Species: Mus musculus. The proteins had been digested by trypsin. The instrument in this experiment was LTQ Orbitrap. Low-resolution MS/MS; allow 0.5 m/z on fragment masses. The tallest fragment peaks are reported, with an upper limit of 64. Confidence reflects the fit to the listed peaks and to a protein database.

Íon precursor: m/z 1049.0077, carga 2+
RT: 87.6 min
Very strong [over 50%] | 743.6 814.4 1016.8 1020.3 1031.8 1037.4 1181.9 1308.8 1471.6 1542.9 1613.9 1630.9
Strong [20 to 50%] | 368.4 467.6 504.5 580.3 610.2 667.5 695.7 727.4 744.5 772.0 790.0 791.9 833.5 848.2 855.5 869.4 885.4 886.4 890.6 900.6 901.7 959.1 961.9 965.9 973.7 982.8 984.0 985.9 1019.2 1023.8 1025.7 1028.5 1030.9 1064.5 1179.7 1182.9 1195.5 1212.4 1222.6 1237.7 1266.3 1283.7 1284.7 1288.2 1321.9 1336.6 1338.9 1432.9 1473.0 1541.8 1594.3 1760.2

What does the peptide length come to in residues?
It has 19 residues.

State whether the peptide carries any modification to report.
Yes, record a heavy SILAC label on K19.

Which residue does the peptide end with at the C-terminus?
K = lysine.

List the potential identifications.
  VNAQAAAYEYMAAYIENAK(+6.02): high

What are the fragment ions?
580.3 [y(5)], 743.6 [y(6)], 744.5 [y(6) M+1], 772.0 [y(13)²⁺], 885.4 [y(8)], 900.6 [b(9)-H2O], 1016.8 [y(9)], 1179.7 [y(10)], 1283.7 [b(12)], 1284.7 [b(12) M+1], 1308.8 [y(11)], 1542.9 [y(13)], 1613.9 [y(14)], 1630.9 [b(15)]

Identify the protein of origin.
COP9 signalosome complex subunit 5 (Cops5, O35864), residues 107 to 125.